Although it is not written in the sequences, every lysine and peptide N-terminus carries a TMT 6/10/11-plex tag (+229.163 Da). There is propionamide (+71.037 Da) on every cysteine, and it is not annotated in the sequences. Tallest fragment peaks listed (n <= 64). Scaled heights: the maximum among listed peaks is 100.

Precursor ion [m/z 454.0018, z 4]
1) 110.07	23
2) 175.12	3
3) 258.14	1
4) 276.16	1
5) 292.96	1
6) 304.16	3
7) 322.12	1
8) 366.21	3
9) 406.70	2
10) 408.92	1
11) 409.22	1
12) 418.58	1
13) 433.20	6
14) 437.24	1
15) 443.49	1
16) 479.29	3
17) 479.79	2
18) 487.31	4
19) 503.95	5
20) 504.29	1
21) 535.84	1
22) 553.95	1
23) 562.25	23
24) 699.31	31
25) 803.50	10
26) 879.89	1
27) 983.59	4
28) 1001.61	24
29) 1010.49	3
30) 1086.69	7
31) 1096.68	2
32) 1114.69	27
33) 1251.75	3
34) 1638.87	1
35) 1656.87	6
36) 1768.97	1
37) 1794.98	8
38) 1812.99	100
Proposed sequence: SKEPTIHEEER
How sure: firm, 99%
PTMs: only the fixed ones; Calculated monoisotopic mass: 1811.9783 Da; Mass error: -0.1 ppm; Share of listed intensity explained: 88%; Neutral mass: 1811.978 Da; Order not fixed by the main ion series: S1-E3, P4-T5
Peak annotations: Imm-H = 110.07 | y1+ = 175.12 | y2+ = 304.16 | y6++ = 406.70 | y3+ = 433.20 | int KE = 487.31 | b9+++ = 503.95 | y4+ = 562.25 | y5+ = 699.31 | b3+ = 803.50 | b5-H2O+ = 983.59 | b5+ = 1001.61 | y8+ = 1010.49 | a6+ = 1086.69 | b6-H2O+ = 1096.68 | b6+ = 1114.69 | b7+ = 1251.75 | b10+ = 1638.87 | p+ = 1812.99

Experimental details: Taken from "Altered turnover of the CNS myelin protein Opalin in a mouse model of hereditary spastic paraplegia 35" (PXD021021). Sample organism: Mus musculus. The study asks how loss of fatty acid 2-hydroxylase (FA2H), the cause of spastic paraplegia 35, changes the protein make-up of central nervous system myelin. Brain myelin from wild-type and FA2H knockout mice aged 6, 13 and 17 months was compared by TMT-labelled quantitative proteomics. Peptides were produced with trypsin as the protease. The instrument used was LTQ Orbitrap Velos. The peak lists were processed by MaxQuant, which moves fragments of known charge to their 1+ m/z.